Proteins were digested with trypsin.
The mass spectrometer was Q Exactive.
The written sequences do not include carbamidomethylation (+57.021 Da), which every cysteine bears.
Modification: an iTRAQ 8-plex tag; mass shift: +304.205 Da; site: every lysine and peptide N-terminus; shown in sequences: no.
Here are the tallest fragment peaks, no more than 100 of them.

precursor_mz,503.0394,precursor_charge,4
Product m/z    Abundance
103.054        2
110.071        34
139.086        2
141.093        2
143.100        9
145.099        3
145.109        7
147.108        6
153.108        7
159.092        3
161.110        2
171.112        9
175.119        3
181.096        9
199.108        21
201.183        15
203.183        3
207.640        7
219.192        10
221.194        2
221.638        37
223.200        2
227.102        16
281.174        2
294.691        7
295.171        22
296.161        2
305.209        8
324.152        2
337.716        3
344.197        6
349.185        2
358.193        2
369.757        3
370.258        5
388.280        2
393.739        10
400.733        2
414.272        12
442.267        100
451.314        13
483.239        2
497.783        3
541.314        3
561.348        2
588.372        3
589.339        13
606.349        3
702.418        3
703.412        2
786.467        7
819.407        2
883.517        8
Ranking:
  HFIPEPTPPTHK (prob. 99%)
PTMs: only the fixed ones
Chemical formula: C80[13C]14H145N23[15N]2O23
Calculated monoisotopic mass: 2008.1356 Da
Share of listed intensity explained: 72%
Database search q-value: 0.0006
From protein: Calpastatin (CAST, A0A140DPC0)
Measured neutral mass: 2008.128 Da
Order taken from the database: P4-E5, P6-T7, P9-T10
Labelled peaks: y1 451.31, y2 588.37, y2 2+ 294.69, y4 786.47, y4 2+ 393.74, y5 883.52, y7 2+ 541.31, b1 442.27, b1 2+ 221.64, b2 589.34, b2 2+ 295.17, b3 702.42, a1 414.27, int. PT-CO 171.11, int. PT-H2O 181.10, int. PT 199.11, int. PE 227.10, int. PEP 324.15, imm. H 110.07, tag ion 305.21